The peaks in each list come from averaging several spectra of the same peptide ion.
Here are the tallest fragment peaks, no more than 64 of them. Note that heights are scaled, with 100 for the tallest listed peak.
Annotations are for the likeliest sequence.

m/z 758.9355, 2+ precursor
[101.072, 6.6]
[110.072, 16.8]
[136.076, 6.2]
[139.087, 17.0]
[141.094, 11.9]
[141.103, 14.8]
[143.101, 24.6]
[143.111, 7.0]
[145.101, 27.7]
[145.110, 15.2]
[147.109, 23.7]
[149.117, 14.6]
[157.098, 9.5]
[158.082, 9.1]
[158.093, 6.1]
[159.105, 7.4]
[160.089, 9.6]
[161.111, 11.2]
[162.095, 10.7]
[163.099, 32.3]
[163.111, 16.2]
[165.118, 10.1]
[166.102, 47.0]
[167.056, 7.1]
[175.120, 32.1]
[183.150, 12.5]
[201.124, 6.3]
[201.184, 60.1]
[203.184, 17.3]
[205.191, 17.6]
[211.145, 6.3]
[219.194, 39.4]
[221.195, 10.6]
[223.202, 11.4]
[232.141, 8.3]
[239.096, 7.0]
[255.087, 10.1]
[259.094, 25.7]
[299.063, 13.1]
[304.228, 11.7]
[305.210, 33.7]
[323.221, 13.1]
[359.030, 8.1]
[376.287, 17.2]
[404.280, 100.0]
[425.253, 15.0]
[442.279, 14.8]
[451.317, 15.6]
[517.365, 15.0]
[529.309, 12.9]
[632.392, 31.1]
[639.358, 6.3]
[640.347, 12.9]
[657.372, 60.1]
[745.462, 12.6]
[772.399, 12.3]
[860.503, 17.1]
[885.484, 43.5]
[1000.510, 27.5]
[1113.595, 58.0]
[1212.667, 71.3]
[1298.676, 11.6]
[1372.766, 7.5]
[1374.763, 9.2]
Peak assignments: 175.120 is y1 | 232.141 is y2 | 442.279 is y4 | 529.309 is y5 | 657.372 is y6 | 772.399 is y7 | 885.484 is y8 | 1000.510 is y9 | 1113.595 is y10 | 404.280 is b1 | 517.365 is b2 | 632.392 is b3 | 860.503 is b5 | 158.093 is y1-NH3 | 425.253 is y4-NH3 | 639.358 is y6-H2O | 640.347 is y6-NH3 | 376.287 is a1 | 101.072 is Q immonium | 305.210 is intact tag
Call: (itraq8)-VIDIDQSPIGR, 99%
Mods: an iTRAQ 8-plex tag on the N-terminus | Elemental formula: C59[13C]7H113N18[15N]O21 | Theoretical neutral mass: 1515.8564 Da | Protein match: UvrABC system protein A (uvrA, P0A698) | Location: 685-695 | Residues whose order the peaks leave open: P8-I9

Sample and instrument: The material is from Escherichia coli. Frag. method: HCD.